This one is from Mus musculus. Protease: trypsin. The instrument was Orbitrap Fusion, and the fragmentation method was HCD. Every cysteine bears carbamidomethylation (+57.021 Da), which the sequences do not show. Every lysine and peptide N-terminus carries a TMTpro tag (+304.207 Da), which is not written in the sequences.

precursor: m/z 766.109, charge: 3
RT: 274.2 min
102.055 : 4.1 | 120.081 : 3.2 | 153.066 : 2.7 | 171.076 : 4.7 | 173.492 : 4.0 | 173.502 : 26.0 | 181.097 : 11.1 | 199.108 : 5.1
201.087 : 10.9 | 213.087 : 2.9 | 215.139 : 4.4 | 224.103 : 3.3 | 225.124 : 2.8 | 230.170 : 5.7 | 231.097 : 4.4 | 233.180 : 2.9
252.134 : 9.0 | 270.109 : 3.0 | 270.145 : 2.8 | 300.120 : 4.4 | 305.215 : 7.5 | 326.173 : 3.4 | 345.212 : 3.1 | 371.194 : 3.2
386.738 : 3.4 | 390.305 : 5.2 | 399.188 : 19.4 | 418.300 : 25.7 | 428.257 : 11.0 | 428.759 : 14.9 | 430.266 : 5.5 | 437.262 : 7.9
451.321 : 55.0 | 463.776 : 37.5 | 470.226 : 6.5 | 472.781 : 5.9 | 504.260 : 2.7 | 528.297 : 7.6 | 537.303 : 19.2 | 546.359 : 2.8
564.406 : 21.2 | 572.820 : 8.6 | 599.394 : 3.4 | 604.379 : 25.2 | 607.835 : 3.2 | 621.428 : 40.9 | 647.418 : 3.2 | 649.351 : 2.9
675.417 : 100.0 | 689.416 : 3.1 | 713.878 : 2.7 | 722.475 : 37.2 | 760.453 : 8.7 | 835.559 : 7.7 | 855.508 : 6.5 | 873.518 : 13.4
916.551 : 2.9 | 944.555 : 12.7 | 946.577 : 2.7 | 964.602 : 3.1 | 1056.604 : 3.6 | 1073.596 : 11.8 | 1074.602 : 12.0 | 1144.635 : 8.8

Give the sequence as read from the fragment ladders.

Taking the precursor at m/z 766.109 with its charge of 3+, we get a neutral mass of 2295.305 Da.

Take water plus a proton (19.018) as the start and read the y series from the C-terminus:
y1 451.321: +432.303 = K(+304.21)
y2 564.406: +113.085 = L/I
y3 621.428: +57.022 = G
y4 722.475: +101.047 = T
y5 835.559: +113.084 = L/I
y6 964.602: +129.043 = E
MH+ minus the last y ion: 1331.71 = an unassigned stretch

In the b series, reading runs from the N-terminus and begins at a proton (1.007):
b1 418.300: +417.293 = L/I with the terminal +304.21
b2 604.379: +186.079 = W
b3 675.417: +71.038 = A
b5 873.518: +198.101 = a gap (could be P + T, in either order)
b6 944.555: +71.037 = A
b7 1073.596: +129.041 = E
b8 1144.635: +71.039 = A

Between the cleavages of b 1144.635 and y 964.602, by the precursor mass: 188.08 = a gap (could be S + T, in either order)

From these steps alone: LWA[198.101]AEA[188.08]ELTGLK. Leu and Ile weigh the same, so both are written L.

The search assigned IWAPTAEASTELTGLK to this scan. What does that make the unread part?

198.101 Da is PT, whose residues add up to 198.100.
188.08 Da is ST, whose residues add up to 188.080.
Its calculated mass is 2295.297 Da, and the precursor gives 2295.305.

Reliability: very high
Assigned peaks:
102.06 imm E
181.10 int(PT-H2O)
199.11 int(PT)
201.09 int(AE)
213.09 int(TE-H2O)
215.14 int(LT)
231.10 int(TE)
252.13 int(APT-H2O)
270.15 int(APT)
305.22 intact tag
390.31 a1
399.19 int(PTAE)
418.30 b1
451.32 y1
470.23 int(PTAEA)
564.41 y2
604.38 b2
621.43 y3
647.42 a3
675.42 b3
722.48 y4
835.56 y5
855.51 b5-H2O
873.52 b5
944.56 b6
964.60 y6
1073.60 b7
1074.60 b7 13C
1144.64 b8